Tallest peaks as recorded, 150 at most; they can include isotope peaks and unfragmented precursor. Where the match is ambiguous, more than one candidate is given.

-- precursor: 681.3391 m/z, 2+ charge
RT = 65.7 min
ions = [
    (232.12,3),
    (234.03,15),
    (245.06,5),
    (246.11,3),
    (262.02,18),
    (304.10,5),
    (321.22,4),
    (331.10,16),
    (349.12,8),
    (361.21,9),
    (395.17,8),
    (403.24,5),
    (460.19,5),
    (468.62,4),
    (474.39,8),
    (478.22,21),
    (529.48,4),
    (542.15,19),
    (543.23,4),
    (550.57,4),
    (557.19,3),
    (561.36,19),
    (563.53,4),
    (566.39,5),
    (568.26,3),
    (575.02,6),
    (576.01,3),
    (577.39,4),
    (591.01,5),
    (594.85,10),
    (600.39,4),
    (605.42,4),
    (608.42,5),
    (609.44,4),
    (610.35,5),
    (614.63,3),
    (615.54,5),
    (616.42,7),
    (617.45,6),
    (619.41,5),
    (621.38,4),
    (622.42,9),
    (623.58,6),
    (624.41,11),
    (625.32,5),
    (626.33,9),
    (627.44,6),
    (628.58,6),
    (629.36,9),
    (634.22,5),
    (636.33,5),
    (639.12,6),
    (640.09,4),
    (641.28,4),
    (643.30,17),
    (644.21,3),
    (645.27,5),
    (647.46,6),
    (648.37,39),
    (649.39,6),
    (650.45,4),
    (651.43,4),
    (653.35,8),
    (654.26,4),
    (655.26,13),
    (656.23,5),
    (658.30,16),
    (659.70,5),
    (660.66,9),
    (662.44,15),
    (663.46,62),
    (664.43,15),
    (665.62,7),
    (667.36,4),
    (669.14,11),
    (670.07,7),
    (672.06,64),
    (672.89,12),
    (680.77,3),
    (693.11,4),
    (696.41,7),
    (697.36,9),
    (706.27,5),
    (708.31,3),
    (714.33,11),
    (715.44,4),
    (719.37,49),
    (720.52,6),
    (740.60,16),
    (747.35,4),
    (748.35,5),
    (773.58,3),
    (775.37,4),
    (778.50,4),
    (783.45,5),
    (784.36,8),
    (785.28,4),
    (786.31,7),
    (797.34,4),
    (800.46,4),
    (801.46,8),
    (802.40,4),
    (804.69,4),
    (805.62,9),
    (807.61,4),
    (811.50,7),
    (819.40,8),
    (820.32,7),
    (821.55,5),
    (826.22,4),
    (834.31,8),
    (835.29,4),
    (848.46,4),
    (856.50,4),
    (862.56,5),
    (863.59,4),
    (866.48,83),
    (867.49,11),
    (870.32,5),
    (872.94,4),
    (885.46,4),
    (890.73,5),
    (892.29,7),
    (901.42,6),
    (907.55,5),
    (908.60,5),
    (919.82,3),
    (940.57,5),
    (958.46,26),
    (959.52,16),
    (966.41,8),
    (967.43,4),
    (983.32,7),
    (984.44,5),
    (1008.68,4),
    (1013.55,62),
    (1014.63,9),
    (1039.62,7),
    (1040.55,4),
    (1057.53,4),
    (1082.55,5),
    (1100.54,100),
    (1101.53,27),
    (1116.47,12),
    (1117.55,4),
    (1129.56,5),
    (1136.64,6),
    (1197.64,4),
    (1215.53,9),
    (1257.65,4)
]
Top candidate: NFSFFASSLDVK - 99%
Modified residues: none
Mass error: -2.0 ppm
Bond coverage: 11 of 11
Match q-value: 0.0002
Residues the ladder does not order: none
Fragment annotation:
361.21 y3
474.39 y4
561.36 y5
648.37 y6
719.37 y7
866.48 y8
1013.55 y9
1100.54 y10
624.41 y11^2
262.02 b2
349.12 b3
643.30 b5
714.33 b6
801.46 b7
1116.47 b10
1215.53 b11
848.46 y8-H2O
1082.55 y10-H2O
245.06 b2-NH3
331.10 b3-H2O
478.22 b4-H2O
626.33 b5-NH3
696.41 b6-H2O
697.36 b6-NH3
783.45 b7-H2O
784.36 b7-NH3
1197.64 b11-H2O
234.03 a2
321.22 a3
672.06 p-H2O^2
644.21 b5 iso1
649.39 y6 iso1
715.44 b6 iso1
720.52 y7 iso1
785.28 b7-NH3 iso1
802.40 b7 iso1
867.49 y8 iso1
1014.63 y9 iso1
1101.53 y10 iso1
1117.55 b10 iso1

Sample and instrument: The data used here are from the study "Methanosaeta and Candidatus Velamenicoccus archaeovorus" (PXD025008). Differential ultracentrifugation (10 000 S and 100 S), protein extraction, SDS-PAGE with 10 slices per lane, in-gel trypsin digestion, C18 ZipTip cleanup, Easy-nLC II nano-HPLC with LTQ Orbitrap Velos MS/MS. Recorded for this sample: run type: fraction series; organism: Methanosaeta and Candidatus Velamenicoccus archaeovorus (enrichment culture); material: cells; medium: methanogenic medium with limonene as carbon source; extract: 10 000 S pellet (10kS cells); fraction: gel slice 01. Protease for the digest: trypsin. Acquisition details: instrument LTQ Orbitrap Velos, fragmentation CID. Fragment tolerance: 0.5 m/z.